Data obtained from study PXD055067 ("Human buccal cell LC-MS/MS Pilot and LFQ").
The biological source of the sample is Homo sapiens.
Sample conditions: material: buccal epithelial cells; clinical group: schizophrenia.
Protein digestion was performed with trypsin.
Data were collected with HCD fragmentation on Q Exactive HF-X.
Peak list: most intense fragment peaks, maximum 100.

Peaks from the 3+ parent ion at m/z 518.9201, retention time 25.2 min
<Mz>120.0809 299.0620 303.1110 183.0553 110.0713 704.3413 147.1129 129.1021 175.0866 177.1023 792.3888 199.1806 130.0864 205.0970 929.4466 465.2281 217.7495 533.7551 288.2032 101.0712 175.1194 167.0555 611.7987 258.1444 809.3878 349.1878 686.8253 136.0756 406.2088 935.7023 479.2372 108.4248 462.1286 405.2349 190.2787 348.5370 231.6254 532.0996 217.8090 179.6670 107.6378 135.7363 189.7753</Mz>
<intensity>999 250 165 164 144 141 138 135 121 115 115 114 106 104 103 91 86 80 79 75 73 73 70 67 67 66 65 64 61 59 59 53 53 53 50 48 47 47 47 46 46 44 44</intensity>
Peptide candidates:
1) FGQGVHHGLSEGW(+15.99)K (0.90)
Mods: oxidation on W13
Monoisotopic mass: 1553.7375 Da
Precursor error: +0.6 ppm
Matched intensity: 56%
Backbone bonds with an ion: 9 of 13
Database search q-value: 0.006
From protein: Suprabasin (SBSN, Q6UWP8)
Protein's organism: Homo sapiens
Measured neutral mass: 1553.738 Da
Annotation: 120.0809 imm. F, 110.0713 imm. H, 704.3413 y13++, 147.1129 y1, 129.1021 y1-H2O, 177.1023 a2, 792.3888 y7, 130.0864 y1-NH3, 205.0970 b2, 929.4466 y8, 465.2281 y8++, 533.7551 y9++, 101.0712 imm. Q, 611.7987 y11++, 258.1444 GLS internal, 349.1878 y2, 406.2088 y3